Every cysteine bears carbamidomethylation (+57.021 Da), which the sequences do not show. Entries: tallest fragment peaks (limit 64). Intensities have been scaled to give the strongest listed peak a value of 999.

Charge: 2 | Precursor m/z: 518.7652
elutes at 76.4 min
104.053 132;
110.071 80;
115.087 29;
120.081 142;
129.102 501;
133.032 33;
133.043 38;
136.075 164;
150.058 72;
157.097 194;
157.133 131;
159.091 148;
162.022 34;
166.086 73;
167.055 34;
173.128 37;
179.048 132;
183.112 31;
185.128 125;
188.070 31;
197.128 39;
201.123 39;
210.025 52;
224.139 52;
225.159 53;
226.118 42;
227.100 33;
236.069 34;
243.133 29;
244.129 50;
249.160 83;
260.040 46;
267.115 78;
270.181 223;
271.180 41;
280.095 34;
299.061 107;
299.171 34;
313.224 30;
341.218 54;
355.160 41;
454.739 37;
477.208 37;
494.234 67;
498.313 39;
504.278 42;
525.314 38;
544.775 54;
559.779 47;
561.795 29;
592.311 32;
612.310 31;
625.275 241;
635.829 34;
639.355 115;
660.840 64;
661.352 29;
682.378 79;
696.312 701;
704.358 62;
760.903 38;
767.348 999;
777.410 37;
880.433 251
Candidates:
* GVIAAMRDGF | almost certain
Mods: none
Calculated mass: 1035.5172 Da
Matched intensity: 60%
Bond coverage: 6 of 9
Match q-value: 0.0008
Organism: Homo sapiens
Assigned peaks:
imm. M	104.053
imm. F	120.081
a2	129.102
b2	157.097
internal IA-CO	157.133
y1	166.086
internal IA	185.128
b3	270.181
a4	313.224
b4	341.218
y4-NH3	477.208
y4	494.234
y5	625.275
y6	696.312
y7	767.348
y8	880.433

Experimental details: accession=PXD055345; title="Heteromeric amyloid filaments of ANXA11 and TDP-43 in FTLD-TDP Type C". Species: Homo sapiens. The enzyme used for digestion was chymotrypsin. Instrument: Q Exactive Plus; fragmentation: HCD.